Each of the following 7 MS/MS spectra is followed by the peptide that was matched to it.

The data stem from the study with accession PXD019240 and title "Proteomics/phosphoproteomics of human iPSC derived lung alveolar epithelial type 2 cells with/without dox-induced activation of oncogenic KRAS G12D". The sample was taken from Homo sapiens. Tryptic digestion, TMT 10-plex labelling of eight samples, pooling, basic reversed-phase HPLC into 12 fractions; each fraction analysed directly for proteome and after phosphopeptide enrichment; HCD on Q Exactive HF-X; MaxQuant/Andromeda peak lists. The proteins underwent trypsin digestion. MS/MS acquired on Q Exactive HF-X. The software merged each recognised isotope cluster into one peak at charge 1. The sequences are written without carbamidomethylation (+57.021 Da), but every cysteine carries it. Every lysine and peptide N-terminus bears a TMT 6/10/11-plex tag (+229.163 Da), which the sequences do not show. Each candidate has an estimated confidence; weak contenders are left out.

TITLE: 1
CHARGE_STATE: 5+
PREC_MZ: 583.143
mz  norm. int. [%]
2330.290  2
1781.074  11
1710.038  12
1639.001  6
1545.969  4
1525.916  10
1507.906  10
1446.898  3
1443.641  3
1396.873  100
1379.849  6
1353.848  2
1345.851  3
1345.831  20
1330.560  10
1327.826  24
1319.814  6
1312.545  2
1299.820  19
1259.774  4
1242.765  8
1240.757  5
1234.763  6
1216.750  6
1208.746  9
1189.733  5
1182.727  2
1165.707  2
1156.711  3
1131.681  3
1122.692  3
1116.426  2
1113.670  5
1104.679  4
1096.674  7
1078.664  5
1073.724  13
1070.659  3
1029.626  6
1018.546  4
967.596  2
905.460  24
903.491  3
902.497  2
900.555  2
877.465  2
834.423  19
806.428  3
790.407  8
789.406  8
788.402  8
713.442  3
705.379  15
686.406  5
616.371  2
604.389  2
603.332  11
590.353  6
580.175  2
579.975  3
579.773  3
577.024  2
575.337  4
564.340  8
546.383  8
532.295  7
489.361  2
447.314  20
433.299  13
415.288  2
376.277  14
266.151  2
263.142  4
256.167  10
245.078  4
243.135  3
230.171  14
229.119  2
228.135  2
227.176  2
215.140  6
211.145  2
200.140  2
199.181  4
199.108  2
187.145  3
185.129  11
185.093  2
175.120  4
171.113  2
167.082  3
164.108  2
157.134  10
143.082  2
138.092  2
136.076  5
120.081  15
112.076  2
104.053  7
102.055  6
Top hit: NVFDEAILAALEPPEPKKSR (prob. 99%)
PTMs: only the fixed ones
Chemical formula: C124[13C]12H222N29[15N]3O37
Explained intensity: 44%
Bond coverage: 13 of 19
Precursor neutral mass: 2910.679 Da
Marked peaks:
* 175.12 = y1
* 1073.72 = y5
* 1299.82 = y7
* 1396.87 = y8
* 1525.92 = y9
* 1639.00 = y10
* 1710.04 = y11
* 1781.07 = y12
* 590.35 = b3
* 705.38 = b4
* 834.42 = b5
* 905.46 = b6
* 1018.55 = b7
* 1379.85 = y8-NH3
* 1507.91 = y9-H2O
* 415.29 = a2
* 806.43 = a5
* 877.47 = a6
* 256.17 = LAA internal
* 102.06 = imm E
* 120.08 = imm F
* 230.17 = cleaved tag

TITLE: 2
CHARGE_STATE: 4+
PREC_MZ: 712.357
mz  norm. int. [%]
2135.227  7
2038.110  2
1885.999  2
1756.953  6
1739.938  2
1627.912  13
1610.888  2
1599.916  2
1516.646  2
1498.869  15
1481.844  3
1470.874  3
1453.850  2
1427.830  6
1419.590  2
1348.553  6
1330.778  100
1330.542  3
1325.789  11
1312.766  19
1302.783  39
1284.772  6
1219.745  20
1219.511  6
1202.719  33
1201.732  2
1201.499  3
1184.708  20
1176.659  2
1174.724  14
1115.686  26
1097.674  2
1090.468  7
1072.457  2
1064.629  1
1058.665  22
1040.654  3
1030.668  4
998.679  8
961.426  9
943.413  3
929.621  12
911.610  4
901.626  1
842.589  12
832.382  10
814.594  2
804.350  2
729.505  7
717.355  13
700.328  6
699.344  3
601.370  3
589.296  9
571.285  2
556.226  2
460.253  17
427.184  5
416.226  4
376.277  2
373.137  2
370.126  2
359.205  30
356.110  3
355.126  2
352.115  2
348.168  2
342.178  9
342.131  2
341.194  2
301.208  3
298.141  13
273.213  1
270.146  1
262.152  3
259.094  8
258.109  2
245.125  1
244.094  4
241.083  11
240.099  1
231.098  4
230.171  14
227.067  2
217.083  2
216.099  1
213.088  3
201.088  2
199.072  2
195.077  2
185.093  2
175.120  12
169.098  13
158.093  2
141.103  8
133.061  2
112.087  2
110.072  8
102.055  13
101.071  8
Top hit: AAKLSEGSQPAEEEEDQETPSR (prob. 99%)
PTMs: only the fixed ones
Chemical formula: C112[13C]8H194N30[15N]2O47
Explained intensity: 87%
Bond coverage: 20 of 21
Precursor neutral mass: 2845.399 Da
Marked peaks:
* 175.12 = y1
* 262.15 = y2
* 359.21 = y3
* 460.25 = y4
* 589.30 = y5
* 717.36 = y6
* 832.38 = y7
* 961.43 = y8
* 1090.47 = y9
* 1219.51 = y10
* 1348.55 = y11
* 1419.59 = y12
* 1516.65 = y13
* 301.21 = b1
* 729.51 = b3
* 842.59 = b4
* 929.62 = b5
* 1058.67 = b6
* 1115.69 = b7
* 1202.72 = b8
* 1330.78 = b9
* 1427.83 = b10
* 1498.87 = b11
* 1627.91 = b12
* 1756.95 = b13
* 1886.00 = b14
* 158.09 = y1-NH3
* 245.13 = y2-NH3
* 341.19 = y3-H2O
* 342.18 = y3-NH3
* 571.29 = y5-H2O
* 699.34 = y6-H2O
* 700.33 = y6-NH3
* 943.41 = y8-H2O
* 1072.46 = y9-H2O
* 1201.50 = y10-H2O
* 1330.54 = y11-H2O
* 911.61 = b5-H2O
* 1040.65 = b6-H2O
* 1097.67 = b7-H2O
* 1184.71 = b8-H2O
* 1312.77 = b9-H2O
* 1481.84 = b11-NH3
* 1610.89 = b12-NH3
* 1739.94 = b13-NH3
* 273.21 = a1
* 814.59 = a4
* 901.63 = a5
* 1030.67 = a6
* 1174.72 = a8
* 1302.78 = a9
* 1470.87 = a11
* 1599.92 = a12
* 141.10 = PA-CO internal
* 169.10 = PA internal
* 185.09 = PS internal
* 199.07 = SE-H2O internal
* 201.09 = AE internal
* 213.09 = ET-H2O internal
* 216.10 = SQ internal
* 217.08 = SE internal
* 231.10 = ET internal
* 240.10 = QE-H2O internal
* 241.08 = EE-H2O internal
* 244.09 = DQ internal
* 258.11 = QE internal
* 259.09 = EE internal
* 298.14 = PAE internal
* 355.13 = EDQ-H2O internal
* 373.14 = EDQ internal
* 427.18 = PAEE internal
* 556.23 = PAEEE internal
* 101.07 = imm Q
* 102.06 = imm E
* 112.09 = imm R-NH3
* 230.17 = cleaved tag

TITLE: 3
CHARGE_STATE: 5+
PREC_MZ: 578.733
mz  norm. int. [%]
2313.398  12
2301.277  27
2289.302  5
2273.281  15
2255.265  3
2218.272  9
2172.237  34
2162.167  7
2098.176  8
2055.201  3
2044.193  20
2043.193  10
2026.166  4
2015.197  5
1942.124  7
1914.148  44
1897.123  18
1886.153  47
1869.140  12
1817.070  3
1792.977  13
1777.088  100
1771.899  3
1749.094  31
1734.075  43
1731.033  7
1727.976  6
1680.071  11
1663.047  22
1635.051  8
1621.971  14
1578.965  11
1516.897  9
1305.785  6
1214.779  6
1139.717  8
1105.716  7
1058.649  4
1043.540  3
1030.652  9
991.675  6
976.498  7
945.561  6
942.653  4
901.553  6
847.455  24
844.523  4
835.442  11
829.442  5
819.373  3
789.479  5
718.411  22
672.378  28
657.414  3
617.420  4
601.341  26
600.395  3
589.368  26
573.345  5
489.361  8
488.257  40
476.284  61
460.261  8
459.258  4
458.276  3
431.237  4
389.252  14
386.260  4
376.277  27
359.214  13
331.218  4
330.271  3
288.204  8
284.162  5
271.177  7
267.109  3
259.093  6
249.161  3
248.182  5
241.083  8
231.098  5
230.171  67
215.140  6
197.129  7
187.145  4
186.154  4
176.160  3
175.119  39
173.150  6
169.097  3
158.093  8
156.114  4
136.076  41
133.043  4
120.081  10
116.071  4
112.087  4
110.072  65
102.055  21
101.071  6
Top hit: EELAYLKKNHEEEISTLR (prob. 99%)
PTMs: only the fixed ones
Chemical formula: C120[13C]12H216N29[15N]3O39
Explained intensity: 75%
Bond coverage: 17 of 17
Precursor neutral mass: 2888.629 Da
Marked peaks:
* 175.12 = y1
* 288.20 = y2
* 389.25 = y3
* 476.28 = y4
* 589.37 = y5
* 718.41 = y6
* 847.46 = y7
* 976.50 = y8
* 1942.12 = y12
* 2055.20 = y13
* 2218.27 = y14
* 2289.30 = y15
* 359.21 = b1
* 488.26 = b2
* 601.34 = b3
* 672.38 = b4
* 835.44 = b5
* 1305.79 = b7
* 1663.05 = b8
* 1777.09 = b9
* 1914.15 = b10
* 2043.19 = b11
* 2172.24 = b12
* 2301.28 = b13
* 158.09 = y1-NH3
* 271.18 = y2-NH3
* 458.28 = y4-H2O
* 459.26 = y4-NH3
* 829.44 = y7-H2O
* 1897.12 = b10-NH3
* 2026.17 = b11-NH3
* 331.22 = a1
* 460.26 = a2
* 573.35 = a3
* 1635.05 = a8
* 1749.09 = a9
* 1886.15 = a10
* 2015.20 = a11
* 2273.28 = a13
* 187.15 = TL-CO internal
* 197.13 = TL-H2O internal
* 215.14 = TL internal
* 231.10 = EE-CO internal
* 241.08 = EE-H2O internal
* 259.09 = EE internal
* 267.11 = HE internal
* 942.65 = LKKN internal
* 991.68 = YLKK internal
* 102.06 = imm E
* 110.07 = imm H
* 112.09 = imm R-NH3
* 136.08 = imm Y
* 230.17 = cleaved tag
* 2044.19 = b11 M+1

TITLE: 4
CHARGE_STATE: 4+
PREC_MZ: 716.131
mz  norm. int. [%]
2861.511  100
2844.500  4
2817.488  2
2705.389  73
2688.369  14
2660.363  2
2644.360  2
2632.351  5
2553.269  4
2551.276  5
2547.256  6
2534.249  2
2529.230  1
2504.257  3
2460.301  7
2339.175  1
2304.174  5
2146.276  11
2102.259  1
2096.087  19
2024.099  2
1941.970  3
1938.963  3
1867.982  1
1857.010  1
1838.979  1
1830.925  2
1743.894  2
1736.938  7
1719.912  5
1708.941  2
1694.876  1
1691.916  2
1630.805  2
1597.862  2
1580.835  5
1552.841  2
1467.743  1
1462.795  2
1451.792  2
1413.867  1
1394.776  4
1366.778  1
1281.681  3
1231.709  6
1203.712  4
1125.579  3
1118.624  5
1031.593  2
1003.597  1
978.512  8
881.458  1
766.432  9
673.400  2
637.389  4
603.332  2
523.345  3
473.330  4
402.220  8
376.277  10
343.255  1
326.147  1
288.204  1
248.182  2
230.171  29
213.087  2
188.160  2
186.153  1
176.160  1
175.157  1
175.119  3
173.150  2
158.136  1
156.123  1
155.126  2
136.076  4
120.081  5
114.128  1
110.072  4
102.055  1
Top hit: GDGTGGKSIYGERFPDENFK (prob. 99%)
PTMs: only the fixed ones
Chemical formula: C119[13C]12H200N29[15N]3O39
Explained intensity: 58%
Bond coverage: 14 of 19
Precursor neutral mass: 2860.495 Da
Marked peaks:
* 376.28 = y1
* 523.35 = y2
* 637.39 = y3
* 766.43 = y4
* 881.46 = y5
* 978.51 = y6
* 1125.58 = y7
* 1281.68 = y8
* 1467.74 = y10
* 1630.81 = y11
* 1743.89 = y12
* 1830.93 = y13
* 2460.30 = y18
* 402.22 = b2
* 1031.59 = b7
* 1118.62 = b8
* 1231.71 = b9
* 1394.78 = b10
* 1451.79 = b11
* 1580.84 = b12
* 1736.94 = b13
* 2096.09 = b16
* 2339.18 = b18
* 1719.91 = b13-NH3
* 1003.60 = a7
* 1203.71 = a9
* 1366.78 = a10
* 1552.84 = a12
* 1708.94 = a13
* 2861.51 = parent
* 102.06 = imm E
* 120.08 = imm F
* 136.08 = imm Y
* 230.17 = cleaved tag

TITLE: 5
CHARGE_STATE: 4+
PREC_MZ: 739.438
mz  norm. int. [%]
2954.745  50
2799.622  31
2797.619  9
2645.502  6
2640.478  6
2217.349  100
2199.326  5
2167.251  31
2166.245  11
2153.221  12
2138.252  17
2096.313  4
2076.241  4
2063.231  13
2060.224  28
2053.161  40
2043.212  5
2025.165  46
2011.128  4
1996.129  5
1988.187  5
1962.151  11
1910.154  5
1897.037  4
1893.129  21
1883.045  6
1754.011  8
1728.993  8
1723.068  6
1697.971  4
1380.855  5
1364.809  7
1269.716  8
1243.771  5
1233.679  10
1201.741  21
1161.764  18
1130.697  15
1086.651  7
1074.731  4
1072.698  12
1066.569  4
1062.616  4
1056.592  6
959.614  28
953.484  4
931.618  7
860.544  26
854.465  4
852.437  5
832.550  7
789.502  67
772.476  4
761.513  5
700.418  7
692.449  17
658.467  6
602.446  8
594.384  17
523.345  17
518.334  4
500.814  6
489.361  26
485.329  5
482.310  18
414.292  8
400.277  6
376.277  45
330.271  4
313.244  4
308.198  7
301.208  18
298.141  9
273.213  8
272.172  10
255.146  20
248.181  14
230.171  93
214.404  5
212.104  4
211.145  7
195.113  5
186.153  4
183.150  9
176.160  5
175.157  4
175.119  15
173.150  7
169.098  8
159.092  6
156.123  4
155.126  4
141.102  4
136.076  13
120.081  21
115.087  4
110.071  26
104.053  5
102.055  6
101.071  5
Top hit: AKMAVIEYKGNCLPPLPLPR (prob. 99%)
PTMs: only the fixed ones
Chemical formula: C127[13C]12H231N30[15N]3O32S2
Explained intensity: 48%
Bond coverage: 16 of 19
Precursor neutral mass: 2953.723 Da
Marked peaks:
* 175.12 = y1
* 272.17 = y2
* 482.31 = y4
* 692.45 = y6
* 1062.62 = y9
* 1233.68 = y11
* 1754.01 = y13
* 1883.05 = y14
* 1996.13 = y15
* 301.21 = b1
* 658.47 = b2
* 789.50 = b3
* 860.54 = b4
* 959.61 = b5
* 1072.70 = b6
* 1201.74 = b7
* 1364.81 = b8
* 1893.13 = b11
* 2053.16 = b12
* 2166.25 = b13
* 255.15 = y2-NH3
* 772.48 = b3-NH3
* 273.21 = a1
* 761.51 = a3
* 832.55 = a4
* 931.62 = a5
* 2025.17 = a12
* 2138.25 = a13
* 2954.75 = parent
* 308.20 = LPP internal
* 518.33 = PPLPL internal
* 102.06 = imm E
* 104.05 = imm M
* 136.08 = imm Y
* 230.17 = cleaved tag

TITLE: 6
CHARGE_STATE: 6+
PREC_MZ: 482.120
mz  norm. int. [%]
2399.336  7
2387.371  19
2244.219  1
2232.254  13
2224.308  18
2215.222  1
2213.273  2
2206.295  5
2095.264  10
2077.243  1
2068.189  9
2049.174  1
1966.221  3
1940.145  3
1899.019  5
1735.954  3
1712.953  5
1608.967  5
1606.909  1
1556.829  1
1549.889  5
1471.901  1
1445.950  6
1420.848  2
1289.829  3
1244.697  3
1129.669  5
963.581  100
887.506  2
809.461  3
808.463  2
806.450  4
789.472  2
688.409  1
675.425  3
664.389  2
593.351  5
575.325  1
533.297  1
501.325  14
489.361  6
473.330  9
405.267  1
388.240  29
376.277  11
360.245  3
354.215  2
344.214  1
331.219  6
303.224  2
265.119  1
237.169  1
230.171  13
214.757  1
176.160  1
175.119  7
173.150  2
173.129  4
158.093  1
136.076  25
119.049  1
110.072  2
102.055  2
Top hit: TGIYEEKHAKRPDADLK (prob. 99%)
PTMs: only the fixed ones
Chemical formula: C118[13C]16H219N29[15N]4O36
Explained intensity: 49%
Bond coverage: 12 of 16
Precursor neutral mass: 2886.676 Da
Marked peaks:
* 376.28 = y1
* 489.36 = y2
* 675.43 = y4
* 887.51 = y6
* 1471.90 = y9
* 1608.97 = y10
* 1966.22 = y11
* 2095.26 = y12
* 2224.31 = y13
* 2387.37 = y14
* 331.22 = b1
* 388.24 = b2
* 501.33 = b3
* 664.39 = b4
* 2213.27 = b13
* 2399.34 = b15
* 2077.24 = y12-H2O
* 2206.30 = y13-H2O
* 303.22 = a1
* 360.25 = a2
* 473.33 = a3
* 102.06 = imm E
* 110.07 = imm H
* 136.08 = imm Y
* 230.17 = cleaved tag

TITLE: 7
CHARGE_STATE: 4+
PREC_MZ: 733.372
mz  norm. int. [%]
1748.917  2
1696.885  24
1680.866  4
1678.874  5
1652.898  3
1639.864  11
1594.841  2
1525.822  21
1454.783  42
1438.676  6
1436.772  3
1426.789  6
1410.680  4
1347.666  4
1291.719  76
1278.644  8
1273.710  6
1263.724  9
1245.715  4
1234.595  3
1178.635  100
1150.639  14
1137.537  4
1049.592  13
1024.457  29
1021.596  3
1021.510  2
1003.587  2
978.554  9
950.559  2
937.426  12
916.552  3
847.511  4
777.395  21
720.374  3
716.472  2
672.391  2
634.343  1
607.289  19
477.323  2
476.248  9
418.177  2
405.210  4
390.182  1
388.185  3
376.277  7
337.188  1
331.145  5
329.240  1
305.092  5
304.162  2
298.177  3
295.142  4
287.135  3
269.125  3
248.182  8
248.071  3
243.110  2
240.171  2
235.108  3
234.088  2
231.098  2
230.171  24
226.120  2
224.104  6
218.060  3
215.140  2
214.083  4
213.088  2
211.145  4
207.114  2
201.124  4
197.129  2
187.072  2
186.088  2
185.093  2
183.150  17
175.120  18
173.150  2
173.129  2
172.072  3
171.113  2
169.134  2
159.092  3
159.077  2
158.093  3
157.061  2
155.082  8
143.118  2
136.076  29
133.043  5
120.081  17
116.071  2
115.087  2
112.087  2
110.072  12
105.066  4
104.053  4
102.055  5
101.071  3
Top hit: EKMMAEIYANGPISCGIMATER (prob. 99%)
PTMs: only the fixed ones
Chemical formula: C119[13C]8H210N30[15N]2O38S4
Explained intensity: 82%
Bond coverage: 20 of 21
Precursor neutral mass: 2929.459 Da
Marked peaks:
* 175.12 = y1
* 304.16 = y2
* 405.21 = y3
* 476.25 = y4
* 607.29 = y5
* 720.37 = y6
* 777.40 = y7
* 937.43 = y8
* 1024.46 = y9
* 1137.54 = y10
* 1234.60 = y11
* 716.47 = b2
* 847.51 = b3
* 978.55 = b4
* 1049.59 = b5
* 1178.64 = b6
* 1291.72 = b7
* 1454.78 = b8
* 1525.82 = b9
* 1639.86 = b10
* 1696.89 = b11
* 158.09 = y1-NH3
* 287.14 = y2-NH3
* 388.19 = y3-NH3
* 295.14 = y5-H2O(2+)
* 1273.71 = b7-H2O
* 1436.77 = b8-H2O
* 1678.87 = b11-H2O
* 950.56 = a4
* 1021.60 = a5
* 1150.64 = a6
* 1263.72 = a7
* 1426.79 = a8
* 143.12 = GI-CO internal
* 155.08 = GP internal
* 171.11 = GI internal
* 172.07 = NG internal
* 173.13 = IS-CO internal
* 183.15 = PI-CO internal
* 186.09 = AN internal
* 201.12 = IS internal
* 207.11 = YA-CO internal
* 211.15 = PI internal
* 213.09 = TE-H2O internal
* 218.06 = CG internal
* 231.10 = TE internal
* 235.11 = YA internal
* 243.11 = ANG internal
* 248.07 = SC internal
* 269.13 = NGP internal
* 298.18 = PIS internal
* 305.09 = SCG internal
* 331.15 = CGI internal
* 418.18 = ISCG internal
* 102.06 = imm E
* 104.05 = imm M
* 112.09 = imm R-NH3
* 133.04 = imm C(cam)
* 136.08 = imm Y
* 230.17 = cleaved tag